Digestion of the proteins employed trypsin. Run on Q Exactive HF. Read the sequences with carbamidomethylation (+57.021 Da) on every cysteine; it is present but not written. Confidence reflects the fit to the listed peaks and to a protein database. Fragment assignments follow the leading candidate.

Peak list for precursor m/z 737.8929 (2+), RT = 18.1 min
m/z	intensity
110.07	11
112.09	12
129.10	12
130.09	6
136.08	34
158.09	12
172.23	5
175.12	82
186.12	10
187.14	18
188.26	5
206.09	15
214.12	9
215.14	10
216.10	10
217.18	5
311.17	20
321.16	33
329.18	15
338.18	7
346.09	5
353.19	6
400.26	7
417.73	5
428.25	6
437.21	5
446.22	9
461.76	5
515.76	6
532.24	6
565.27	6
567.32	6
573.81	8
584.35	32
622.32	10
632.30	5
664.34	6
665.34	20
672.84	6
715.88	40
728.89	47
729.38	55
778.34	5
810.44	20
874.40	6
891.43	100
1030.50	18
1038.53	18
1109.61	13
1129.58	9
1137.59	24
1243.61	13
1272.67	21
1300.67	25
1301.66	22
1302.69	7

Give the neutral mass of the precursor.
1473.771 Da = 2 × (m/z − 1.00728).

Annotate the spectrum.
mz,ion
891.43,y8
175.12,y1
729.38,prec-NH3++
728.89,prec-H2O++
136.08,imm. Y
321.16,y2-NH3
584.35,b5
1300.67,b12
1137.59,b11
1272.67,a12
665.34,y6
311.17,b3-H2O
810.44,b7
1038.53,b10
1030.50,y9-NH3
187.14,a2
329.18,b3
1243.61,y11-NH3
1109.61,a11
158.09,y1-NH3
112.09,imm. R-NH3
215.14,b2
216.10,int(TN)
186.12,int(NV-CO)
622.32,y11-NH3++
446.22,y8++
214.12,int(NV)
1129.58,y10-NH3
573.81,y10++
400.26,a4
338.18,y2
672.84,y12-NH3++
515.76,y9-NH3++
874.40,y8-NH3
428.25,b4
567.32,b5-NH3
437.21,y8-H2O++

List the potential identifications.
{"ITNVRPENGGVYR": 0.99}

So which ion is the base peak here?
The peak at m/z 891.43 is y8: the last 8 residues (PENGGVYR), charge 1+.

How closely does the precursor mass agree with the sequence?
By calculation the m/z is 737.8917, which means an error of +1.6 ppm.